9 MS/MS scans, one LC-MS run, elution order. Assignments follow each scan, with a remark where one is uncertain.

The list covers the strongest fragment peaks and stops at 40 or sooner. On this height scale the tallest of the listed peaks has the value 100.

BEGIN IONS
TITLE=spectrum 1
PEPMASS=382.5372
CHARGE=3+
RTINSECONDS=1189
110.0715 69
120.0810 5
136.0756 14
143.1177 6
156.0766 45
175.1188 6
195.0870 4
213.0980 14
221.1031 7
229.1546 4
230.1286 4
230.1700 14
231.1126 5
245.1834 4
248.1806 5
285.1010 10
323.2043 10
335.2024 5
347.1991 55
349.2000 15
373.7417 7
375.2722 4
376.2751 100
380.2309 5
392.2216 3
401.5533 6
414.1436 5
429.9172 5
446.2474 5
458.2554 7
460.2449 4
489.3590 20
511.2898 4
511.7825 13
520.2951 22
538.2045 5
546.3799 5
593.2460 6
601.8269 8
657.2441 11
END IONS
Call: M(ox)HEWGLK(tmt) [fairly confident, 95%]
Fragment ions:
110.0715: immonium H
221.1031: b2-CH4SO
230.1700: cleaved tag
245.1834: y2^2+
285.1010: b2
376.2751: y1
414.1436: b3
489.3590: y2
546.3799: y3
593.2460: b5-CH4SO
657.2441: b5

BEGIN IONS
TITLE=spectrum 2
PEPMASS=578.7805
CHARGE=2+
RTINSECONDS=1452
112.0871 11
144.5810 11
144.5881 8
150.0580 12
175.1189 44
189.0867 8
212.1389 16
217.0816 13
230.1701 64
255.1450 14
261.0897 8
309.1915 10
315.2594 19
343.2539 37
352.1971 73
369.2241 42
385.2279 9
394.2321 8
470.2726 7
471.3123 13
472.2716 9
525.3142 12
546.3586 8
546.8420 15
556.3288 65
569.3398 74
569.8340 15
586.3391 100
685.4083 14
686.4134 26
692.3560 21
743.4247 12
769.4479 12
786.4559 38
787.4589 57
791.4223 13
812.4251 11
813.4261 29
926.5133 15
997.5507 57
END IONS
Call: (tmt)-QNYGVSEM [leaning, 70%]
Fragment ions:
150.0580: y1
230.1701: cleaved tag
261.0897: y2-H2O
472.2716: b2
692.3560: b4
791.4223: b5

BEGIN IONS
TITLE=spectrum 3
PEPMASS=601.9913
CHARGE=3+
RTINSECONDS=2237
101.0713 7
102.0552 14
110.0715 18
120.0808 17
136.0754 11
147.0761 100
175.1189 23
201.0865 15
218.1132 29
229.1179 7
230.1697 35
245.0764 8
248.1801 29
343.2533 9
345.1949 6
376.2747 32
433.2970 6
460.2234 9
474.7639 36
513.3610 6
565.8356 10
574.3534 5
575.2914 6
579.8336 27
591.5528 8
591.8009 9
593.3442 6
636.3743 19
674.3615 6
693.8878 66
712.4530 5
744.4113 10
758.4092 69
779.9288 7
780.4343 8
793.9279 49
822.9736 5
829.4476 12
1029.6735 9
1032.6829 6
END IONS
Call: (tmt)-DDMK(tmt)PILDEAAQ [confident, 99%]
Fragment ions:
101.0713: immonium Q
102.0552: immonium E
147.0761: y1
201.0865: y2-NH3
218.1132: y2
229.1179: internal LD
230.1697: cleaved tag
245.0764: internal DE
345.1949: b1
460.2234: b2
474.7639: b4^2+
579.8336: b6^2+
636.3743: b7^2+
693.8878: b8^2+
758.4092: b9^2+
793.9279: b10^2+
829.4476: b11^2+

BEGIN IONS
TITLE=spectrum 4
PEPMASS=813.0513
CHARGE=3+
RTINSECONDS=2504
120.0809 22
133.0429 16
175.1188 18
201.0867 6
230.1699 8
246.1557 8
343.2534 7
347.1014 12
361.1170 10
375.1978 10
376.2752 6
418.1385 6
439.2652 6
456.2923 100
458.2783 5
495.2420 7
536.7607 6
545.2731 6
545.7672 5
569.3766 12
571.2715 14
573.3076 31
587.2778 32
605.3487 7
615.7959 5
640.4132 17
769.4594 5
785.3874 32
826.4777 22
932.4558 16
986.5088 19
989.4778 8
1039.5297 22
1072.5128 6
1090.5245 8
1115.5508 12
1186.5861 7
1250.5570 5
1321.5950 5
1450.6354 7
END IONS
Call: (tmt)-IDDPDFGTC(cam)AEC(cam)GEAIPIAR selected as M+1 [confident, 99%]
Fragment ions:
120.0809: immonium F
133.0429: immonium C(cam)
175.1188: y1
201.0867: internal AE
230.1699: cleaved tag
246.1557: y2
343.2534: b1
347.1014: internal EC(cam)G
361.1170: internal C(cam)AE
418.1385: internal AEC(cam)G
439.2652: y4-NH3
456.2923: y4
458.2783: b2
569.3766: y5
573.3076: b3
640.4132: y6
769.4594: y7
785.3874: b5
826.4777: y8
932.4558: b6
986.5088: y9
989.4778: b7
1072.5128: b8-H2O
1090.5245: b8
1115.5508: y10
1186.5861: y11
1250.5570: b9
1321.5950: b10
1450.6354: b11

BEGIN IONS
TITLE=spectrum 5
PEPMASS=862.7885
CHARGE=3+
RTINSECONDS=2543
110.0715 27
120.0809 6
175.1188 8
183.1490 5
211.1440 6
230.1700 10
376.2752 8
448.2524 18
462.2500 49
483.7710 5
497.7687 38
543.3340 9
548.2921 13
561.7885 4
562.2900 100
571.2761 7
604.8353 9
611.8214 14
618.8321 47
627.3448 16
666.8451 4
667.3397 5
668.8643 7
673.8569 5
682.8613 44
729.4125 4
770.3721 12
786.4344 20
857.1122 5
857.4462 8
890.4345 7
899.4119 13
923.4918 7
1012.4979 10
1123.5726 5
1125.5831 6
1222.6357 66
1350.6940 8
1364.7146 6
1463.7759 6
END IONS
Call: (tmt)-AIEWGHAELQPLLQ(deam)AQHQMR [confident, 98%]
Fragment ions:
110.0715: immonium H
175.1188: y1
183.1490: internal PL-CO
211.1440: internal PL
230.1700: cleaved tag
462.2500: b6^2+
497.7687: b7^2+
543.3340: b3
562.2900: b8^2+
571.2761: y4
611.8214: y10^2+
618.8321: b9^2+
667.3397: y11-NH3^2+
673.8569: b10-H2O^2+
682.8613: b10^2+
729.4125: b4
770.3721: y6
786.4344: b5
857.1122: prec-NH3^3+
857.4462: prec-NH3^3+ iso1
899.4119: y7
923.4918: b6
1012.4979: y8
1123.5726: b8
1125.5831: y9
1222.6357: y10
1350.6940: y11
1364.7146: b10
1463.7759: y12

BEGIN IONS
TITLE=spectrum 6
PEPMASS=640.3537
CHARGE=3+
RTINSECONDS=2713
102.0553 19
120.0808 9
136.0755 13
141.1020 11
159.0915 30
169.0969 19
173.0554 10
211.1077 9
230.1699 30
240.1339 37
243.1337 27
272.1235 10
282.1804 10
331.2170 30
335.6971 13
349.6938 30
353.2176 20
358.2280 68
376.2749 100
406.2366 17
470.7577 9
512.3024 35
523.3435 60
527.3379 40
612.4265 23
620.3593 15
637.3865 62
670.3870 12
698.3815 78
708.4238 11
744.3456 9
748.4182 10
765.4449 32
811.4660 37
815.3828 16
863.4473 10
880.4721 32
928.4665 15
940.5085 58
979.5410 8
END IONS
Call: (tmt)-QPGWLEVDGANFK(tmt) [confident, 99%]
Fragment ions:
102.0553: immonium E
120.0808: immonium F
159.0915: immonium W
173.0554: internal DG
230.1699: cleaved tag
243.1337: internal LE
272.1235: internal VDG
358.2280: b1
376.2749: y1
512.3024: b3
523.3435: y2
620.3593: y3-NH3
637.3865: y3
670.3870: a4
698.3815: b4
708.4238: y4
748.4182: y5-NH3
765.4449: y5
811.4660: b5
863.4473: y6-NH3
880.4721: y6
940.5085: b6
979.5410: y7

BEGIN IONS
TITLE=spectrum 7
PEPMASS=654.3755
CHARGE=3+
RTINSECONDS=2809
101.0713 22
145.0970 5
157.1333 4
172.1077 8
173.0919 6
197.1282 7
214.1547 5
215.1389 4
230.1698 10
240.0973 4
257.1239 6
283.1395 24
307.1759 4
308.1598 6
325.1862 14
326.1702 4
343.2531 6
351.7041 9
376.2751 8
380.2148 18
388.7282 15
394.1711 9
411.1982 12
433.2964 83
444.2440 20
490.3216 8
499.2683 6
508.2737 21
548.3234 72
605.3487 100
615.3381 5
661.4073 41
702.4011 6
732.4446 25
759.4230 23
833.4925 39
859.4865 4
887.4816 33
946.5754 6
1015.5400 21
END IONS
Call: (tmt)-IFDPGQQITAIDGK(tmt) [confident, 99%]
Fragment ions:
101.0713: immonium Q
145.0970: internal TA-CO
173.0919: internal TA
197.1282: internal IT-H2O
215.1389: internal IT
230.1698: cleaved tag
257.1239: internal QQ
283.1395: internal PGQ
343.2531: b1
376.2751: y1
411.1982: internal PGQQ
433.2964: y2
490.3216: b2
548.3234: y3
605.3487: b3
661.4073: y4
702.4011: b4
732.4446: y5
759.4230: b5
833.4925: y6
859.4865: a6
887.4816: b6
946.5754: y7
1015.5400: b7

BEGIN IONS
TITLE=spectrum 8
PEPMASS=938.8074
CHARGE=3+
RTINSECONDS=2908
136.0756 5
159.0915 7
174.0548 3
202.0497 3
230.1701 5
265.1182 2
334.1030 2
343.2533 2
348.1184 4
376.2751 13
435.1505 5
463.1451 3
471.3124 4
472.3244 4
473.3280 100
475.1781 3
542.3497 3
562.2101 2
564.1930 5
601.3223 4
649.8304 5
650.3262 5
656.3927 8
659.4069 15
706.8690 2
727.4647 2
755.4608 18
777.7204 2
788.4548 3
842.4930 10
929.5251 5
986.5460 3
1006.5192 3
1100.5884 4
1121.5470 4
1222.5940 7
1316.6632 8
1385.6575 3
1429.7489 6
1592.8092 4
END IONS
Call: (tmt)-LQANVSSGNTDLYTDW(diox)EWPK(tmt) [fairly confident, 90%]
Fragment ions:
136.0756: immonium Y
159.0915: immonium W
230.1701: cleaved tag
265.1182: internal YT
334.1030: internal DW(diox)
343.2533: b1
348.1184: internal W(diox)E
376.2751: y1
435.1505: internal TDW(diox)
463.1451: internal DW(diox)E
471.3124: b2
473.3280: y2
542.3497: b3
564.1930: internal TDW(diox)E
656.3927: b4
659.4069: y3
727.4647: a5
755.4608: b5
788.4548: y4
842.4930: b6
929.5251: b7
986.5460: b8
1006.5192: y5
1100.5884: b9
1121.5470: y6
1222.5940: y7
1316.6632: b11
1385.6575: y8
1429.7489: b12
1592.8092: b13

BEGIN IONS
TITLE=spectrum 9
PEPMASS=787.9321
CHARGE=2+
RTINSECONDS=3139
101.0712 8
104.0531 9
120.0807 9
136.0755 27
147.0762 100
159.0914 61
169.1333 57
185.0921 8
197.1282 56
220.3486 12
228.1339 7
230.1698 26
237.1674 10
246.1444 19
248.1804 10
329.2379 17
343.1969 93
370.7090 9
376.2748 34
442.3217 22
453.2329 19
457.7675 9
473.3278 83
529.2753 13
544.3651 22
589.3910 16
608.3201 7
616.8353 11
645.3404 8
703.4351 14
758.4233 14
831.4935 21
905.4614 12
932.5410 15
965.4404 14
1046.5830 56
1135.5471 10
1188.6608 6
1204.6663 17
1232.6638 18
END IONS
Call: (tmt)-VLFNQTNWPVQ [confident, 99%]
Fragment ions:
101.0712: immonium Q
120.0807: immonium F
147.0762: y1
159.0914: immonium W
169.1333: internal PV-CO
197.1282: internal PV
228.1339: y2-H2O
230.1698: cleaved tag
246.1444: y2
329.2379: b1
343.1969: y3
442.3217: b2
529.2753: y4
589.3910: b3
703.4351: b4
831.4935: b5
932.5410: b6
1046.5830: b7
1204.6663: a8
1232.6638: b8

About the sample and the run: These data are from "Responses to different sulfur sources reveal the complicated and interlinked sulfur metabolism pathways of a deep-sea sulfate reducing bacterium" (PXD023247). Biological source: Oceanidesulfovibrio marinus. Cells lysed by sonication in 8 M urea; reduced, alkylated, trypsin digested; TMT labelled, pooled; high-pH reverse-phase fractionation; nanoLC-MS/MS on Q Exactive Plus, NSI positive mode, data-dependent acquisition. The sample: run type: fraction series; strain: CS1; material: cells. Protein cleavage by trypsin. Measured on Q Exactive Plus (HCD).